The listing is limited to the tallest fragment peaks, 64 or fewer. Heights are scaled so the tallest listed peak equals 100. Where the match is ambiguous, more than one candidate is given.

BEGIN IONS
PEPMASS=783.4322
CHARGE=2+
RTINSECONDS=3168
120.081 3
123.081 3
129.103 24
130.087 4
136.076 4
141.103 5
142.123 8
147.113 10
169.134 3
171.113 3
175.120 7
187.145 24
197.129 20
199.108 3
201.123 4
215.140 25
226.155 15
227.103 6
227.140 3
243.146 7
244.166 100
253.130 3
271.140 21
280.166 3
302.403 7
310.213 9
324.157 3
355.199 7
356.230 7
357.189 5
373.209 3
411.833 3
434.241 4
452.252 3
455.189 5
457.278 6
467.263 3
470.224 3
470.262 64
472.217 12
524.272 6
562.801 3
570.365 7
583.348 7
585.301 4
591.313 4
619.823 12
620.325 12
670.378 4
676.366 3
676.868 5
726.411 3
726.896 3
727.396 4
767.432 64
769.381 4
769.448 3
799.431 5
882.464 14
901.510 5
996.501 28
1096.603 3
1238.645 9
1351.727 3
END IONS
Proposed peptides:
1. ITIK[GG]NDPSLPEPK (0.99)
Modified residues: a diglycine remnant of ubiquitin on K4; Elemental formula: C69H116N18O23; Calculated mass: 1564.8461 Da; Share of listed intensity explained: 83%; Cleavages seen: 12 of 12; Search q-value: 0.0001; Source protein: Asparagine--tRNA ligase, cytoplasmic (NARS1, O43776); Taxon: Homo sapiens; Residues whose order the peaks leave open: none
Peak identities: y1-H2O = 129.103, y1-NH3 = 130.087, y1 = 147.113, a2 = 187.145, b2-H2O = 197.129, PE-CO internal = 199.108, SL internal = 201.123, b2 = 215.140, y2-H2O = 226.155, PE internal = 227.103, y2-NH3 = 227.140, y2 = 244.166, b3-H2O = 310.213, PEP internal = 324.157, y3-H2O = 355.199, IK[GG] internal = 356.230, K[GG]N internal = 357.189, y3 = 373.209, y4-H2O = 452.252, TIK[GG] internal = 457.278, y4 = 470.262, K[GG]ND internal = 472.217, PSLPE internal = 524.272, b4 = 570.365, y5 = 583.348, IK[GG]ND internal = 585.301, y10^2 = 619.823, y10^2 13C = 620.325, y6 = 670.378, y11^2 = 676.366, y11^2 13C = 676.868, y12^2 = 726.896, y12^2 13C = 727.396, y7 = 767.432, b6 = 799.431, y8 = 882.464, y9 = 996.501, b9 = 1096.603, y10 = 1238.645, y11 = 1351.727

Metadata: The sample analysed here came from Homo sapiens. Experimental condition: strain: U2OS; material: cells; treatment: MG132 (proteasome inhibitor); dose: 10 µM; time: 4 h; medium: DMEM with 10% fetal bovine serum; extract: diGly (K-ε-GG) antibody enrichment; fraction: pool P1. The protease used was trypsin. The instrument was Q Exactive, and the fragmentation method was HCD.